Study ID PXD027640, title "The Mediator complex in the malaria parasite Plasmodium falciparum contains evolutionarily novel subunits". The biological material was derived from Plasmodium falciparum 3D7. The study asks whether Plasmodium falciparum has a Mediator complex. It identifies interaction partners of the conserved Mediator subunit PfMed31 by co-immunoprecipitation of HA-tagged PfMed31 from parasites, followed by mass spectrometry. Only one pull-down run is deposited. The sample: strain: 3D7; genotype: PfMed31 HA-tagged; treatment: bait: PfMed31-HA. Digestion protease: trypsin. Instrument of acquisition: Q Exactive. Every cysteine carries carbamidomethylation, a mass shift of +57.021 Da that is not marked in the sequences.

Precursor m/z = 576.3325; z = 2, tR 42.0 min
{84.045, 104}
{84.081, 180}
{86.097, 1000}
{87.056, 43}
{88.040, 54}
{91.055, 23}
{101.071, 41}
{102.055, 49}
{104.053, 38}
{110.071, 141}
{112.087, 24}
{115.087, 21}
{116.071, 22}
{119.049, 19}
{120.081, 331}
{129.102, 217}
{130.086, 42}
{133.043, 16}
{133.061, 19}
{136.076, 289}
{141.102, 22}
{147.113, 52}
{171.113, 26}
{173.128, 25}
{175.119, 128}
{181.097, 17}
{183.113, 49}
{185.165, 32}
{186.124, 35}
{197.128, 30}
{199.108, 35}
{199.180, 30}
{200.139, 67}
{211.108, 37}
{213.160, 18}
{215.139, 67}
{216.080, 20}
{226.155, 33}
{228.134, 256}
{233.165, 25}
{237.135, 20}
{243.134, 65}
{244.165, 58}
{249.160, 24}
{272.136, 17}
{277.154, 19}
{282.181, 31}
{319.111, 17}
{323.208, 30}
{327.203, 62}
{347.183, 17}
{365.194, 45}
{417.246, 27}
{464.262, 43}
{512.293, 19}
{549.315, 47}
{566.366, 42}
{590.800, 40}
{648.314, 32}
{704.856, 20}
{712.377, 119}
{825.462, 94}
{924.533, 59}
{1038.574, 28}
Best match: INVLYFINR
Match confidence: firm
PTMs: none; Mass error: +0.5 ppm; Matched intensity: 58%; Protein match: Rhoptry protein RHOP148 (PF3D7_1366400, A0A5K1K9G4)
Fragment matches:
* 86.10 = immonium L/I
* 120.08 = immonium F
* 136.08 = immonium Y
* 228.13 = b2
* 175.12 = y1
* 712.38 = y5
* 825.46 = y6
* 200.14 = a2
* 327.20 = b3
* 924.53 = y7
* 549.32 = y4
* 87.06 = immonium N
* 211.11 = b2-NH3
* 185.17 = int. VL-CO
* 1038.57 = y8
* 249.16 = int. LY-CO
* 112.09 = immonium R-NH3
* 277.15 = int. LY
* 213.16 = int. VL
* 272.14 = y2-NH3